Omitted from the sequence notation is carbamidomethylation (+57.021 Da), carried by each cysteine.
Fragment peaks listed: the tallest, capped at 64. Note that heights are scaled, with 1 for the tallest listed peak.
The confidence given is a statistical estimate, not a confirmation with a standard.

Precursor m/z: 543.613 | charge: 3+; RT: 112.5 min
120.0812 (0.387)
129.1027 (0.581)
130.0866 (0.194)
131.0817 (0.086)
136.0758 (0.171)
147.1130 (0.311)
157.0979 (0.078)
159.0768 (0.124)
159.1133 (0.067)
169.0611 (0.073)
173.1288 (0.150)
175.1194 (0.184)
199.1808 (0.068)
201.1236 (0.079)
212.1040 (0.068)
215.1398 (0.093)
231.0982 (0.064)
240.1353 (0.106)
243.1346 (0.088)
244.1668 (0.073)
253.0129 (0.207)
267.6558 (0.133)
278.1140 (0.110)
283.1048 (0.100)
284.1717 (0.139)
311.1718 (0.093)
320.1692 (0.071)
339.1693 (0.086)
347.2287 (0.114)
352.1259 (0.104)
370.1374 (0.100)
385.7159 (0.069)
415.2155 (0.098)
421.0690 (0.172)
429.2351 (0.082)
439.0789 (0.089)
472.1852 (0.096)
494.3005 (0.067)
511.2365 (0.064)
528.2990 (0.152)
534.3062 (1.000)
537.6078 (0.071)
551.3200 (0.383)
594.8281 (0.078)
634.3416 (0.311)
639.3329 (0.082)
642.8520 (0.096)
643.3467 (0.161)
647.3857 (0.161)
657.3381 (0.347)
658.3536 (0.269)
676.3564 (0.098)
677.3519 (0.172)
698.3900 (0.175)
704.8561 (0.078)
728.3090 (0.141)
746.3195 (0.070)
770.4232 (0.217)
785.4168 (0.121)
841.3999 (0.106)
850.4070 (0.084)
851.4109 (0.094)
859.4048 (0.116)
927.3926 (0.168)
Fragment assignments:
129.1027,y1-H2O
130.0866,y1-NH3
147.1130,y1
240.1353,b2-H2O
284.1717,y2
320.1692,y5-H2O++
385.7159,y6++
415.2155,y3
511.2365,internal EIMH
528.2990,y4
537.6078,p-H2O+++
639.3329,y5-H2O
657.3381,y5
728.3090,b6-H2O
746.3195,b6
770.4232,y6
841.3999,b7-H2O
859.4048,b7
Best match: Q[Deamidated]KTEEELLEIMHK (prob. 95%)
Chemical formula: C70H117N17O25S | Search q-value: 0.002 | Protein: Carboxylesterase 1F (Ces1f, Q91WU0) | Species: Mus musculus | Observed mass: 1627.817 Da

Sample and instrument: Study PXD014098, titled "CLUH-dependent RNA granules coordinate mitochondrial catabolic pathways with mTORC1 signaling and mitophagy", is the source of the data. The biological source of the sample is Mus musculus. Digestion was done with trypsin. Acquisition details: instrument Q Exactive, fragmentation HCD.